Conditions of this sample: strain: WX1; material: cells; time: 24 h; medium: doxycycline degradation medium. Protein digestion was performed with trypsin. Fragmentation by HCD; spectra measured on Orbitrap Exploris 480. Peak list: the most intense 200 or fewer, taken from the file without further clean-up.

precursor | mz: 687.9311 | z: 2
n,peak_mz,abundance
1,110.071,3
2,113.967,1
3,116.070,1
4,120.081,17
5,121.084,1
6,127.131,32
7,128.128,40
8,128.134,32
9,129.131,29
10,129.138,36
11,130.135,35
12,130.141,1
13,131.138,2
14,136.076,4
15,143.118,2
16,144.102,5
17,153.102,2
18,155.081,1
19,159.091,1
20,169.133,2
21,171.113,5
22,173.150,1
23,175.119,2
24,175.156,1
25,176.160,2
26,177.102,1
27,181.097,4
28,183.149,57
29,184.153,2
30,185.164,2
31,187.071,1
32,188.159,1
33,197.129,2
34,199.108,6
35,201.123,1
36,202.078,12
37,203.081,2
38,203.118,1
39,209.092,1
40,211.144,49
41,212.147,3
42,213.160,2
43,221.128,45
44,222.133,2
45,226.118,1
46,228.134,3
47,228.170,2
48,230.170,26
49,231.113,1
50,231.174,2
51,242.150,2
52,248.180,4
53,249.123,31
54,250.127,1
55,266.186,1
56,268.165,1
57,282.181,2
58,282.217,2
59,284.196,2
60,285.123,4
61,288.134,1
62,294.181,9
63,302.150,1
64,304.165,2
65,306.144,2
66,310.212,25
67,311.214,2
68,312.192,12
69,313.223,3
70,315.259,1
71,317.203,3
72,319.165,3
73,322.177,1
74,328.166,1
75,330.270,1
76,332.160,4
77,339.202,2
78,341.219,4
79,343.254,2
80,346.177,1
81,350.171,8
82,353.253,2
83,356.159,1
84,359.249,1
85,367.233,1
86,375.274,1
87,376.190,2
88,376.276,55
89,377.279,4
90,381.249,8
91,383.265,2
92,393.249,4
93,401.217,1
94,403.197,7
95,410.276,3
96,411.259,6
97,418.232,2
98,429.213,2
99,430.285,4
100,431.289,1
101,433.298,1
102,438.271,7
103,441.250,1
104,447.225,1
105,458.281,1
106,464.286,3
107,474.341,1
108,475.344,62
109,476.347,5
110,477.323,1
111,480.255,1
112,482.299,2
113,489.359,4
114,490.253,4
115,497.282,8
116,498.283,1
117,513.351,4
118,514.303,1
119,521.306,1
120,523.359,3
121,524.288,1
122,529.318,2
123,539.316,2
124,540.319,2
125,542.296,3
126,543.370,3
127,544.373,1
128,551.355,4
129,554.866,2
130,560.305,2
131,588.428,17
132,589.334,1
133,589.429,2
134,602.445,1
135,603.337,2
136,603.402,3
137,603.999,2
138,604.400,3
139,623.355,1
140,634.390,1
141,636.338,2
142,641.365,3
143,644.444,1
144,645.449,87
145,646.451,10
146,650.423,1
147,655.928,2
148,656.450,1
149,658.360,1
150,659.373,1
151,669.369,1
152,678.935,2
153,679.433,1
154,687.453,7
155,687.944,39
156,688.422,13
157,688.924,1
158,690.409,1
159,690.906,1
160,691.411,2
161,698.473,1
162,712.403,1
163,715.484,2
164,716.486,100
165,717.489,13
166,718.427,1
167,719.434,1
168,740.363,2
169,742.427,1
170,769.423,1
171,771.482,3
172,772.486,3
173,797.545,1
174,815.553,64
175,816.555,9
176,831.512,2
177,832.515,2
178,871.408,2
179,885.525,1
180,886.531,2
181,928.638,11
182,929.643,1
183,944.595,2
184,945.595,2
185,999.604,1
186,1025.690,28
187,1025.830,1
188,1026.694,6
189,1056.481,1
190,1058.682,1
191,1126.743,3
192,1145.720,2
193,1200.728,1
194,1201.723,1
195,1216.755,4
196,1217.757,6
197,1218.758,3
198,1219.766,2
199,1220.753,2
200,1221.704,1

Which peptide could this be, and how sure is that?
TFTPIVAGIVK(tmt) (high)

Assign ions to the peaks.
120.081 F immonium; 121.084 F immonium isotope; 127.131 reporter ion; 128.128 reporter ion; 128.134 reporter ion; 129.131 reporter ion; 129.138 reporter ion; 130.135 reporter ion; 130.141 reporter ion; 131.138 reporter ion; 143.118 VA-CO internal; 171.113 VA internal; 181.097 TP-H2O internal; 183.149 PI-CO internal; 184.153 PI-CO internal isotope; 185.164 IV-CO internal; 199.108 TP internal; 211.144 PI internal; 212.147 PI internal isotope; 213.160 IV internal; 221.128 a2; 222.133 a2 isotope; 228.134 VAG internal; 230.170 cleaved tag; 231.113 b2-H2O; 231.174 cleaved tag isotope; 242.150 AGI internal; 249.123 b2; 250.127 b2 isotope; 284.196 IVA internal; 294.181 TPI-H2O internal; 310.212 PIV internal; 311.214 PIV internal isotope; 312.192 TPI internal; 322.177 a3; 328.166 FTP-H2O internal; 332.160 b3-H2O; 341.219 IVAG internal; 346.177 FTP internal; 350.171 b3; 359.249 y1-NH3; 376.276 y1; 377.279 y1 isotope; 381.249 PIVA internal; 411.259 TPIV internal; 429.213 b4-H2O; 438.271 PIVAG internal; 447.225 b4; 475.344 y2; 476.347 y2 isotope; 513.351 y8(2+); 542.296 b5-H2O; 551.355 PIVAGI internal; 554.866 y9-H2O(2+); 560.305 b5; 588.428 y3; 589.429 y3 isotope; 641.365 b6-H2O; 645.449 y4; 646.451 y4 isotope; 659.373 b6; 712.403 b7-H2O; 716.486 y5; 717.489 y5 isotope; 769.423 b8-H2O; 815.553 y6; 816.555 y6 isotope; 928.638 y7; 929.643 y7 isotope; 1025.690 y8; 1026.694 y8 isotope; 1126.743 y9

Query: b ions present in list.
b2, b3, b4, b5 and b6.

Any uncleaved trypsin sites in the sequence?
Zero missed sites.

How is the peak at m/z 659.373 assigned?
The ion b6 accounts for m/z 659.373: the first 6 residues (TFTPIV), charge 1+.

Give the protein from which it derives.
DedA family protein (EG352_21800, A0A3G5Z624, Chryseobacterium indologenes), residues 141 to 151; the same sequence is also encoded elsewhere (other genes: 4).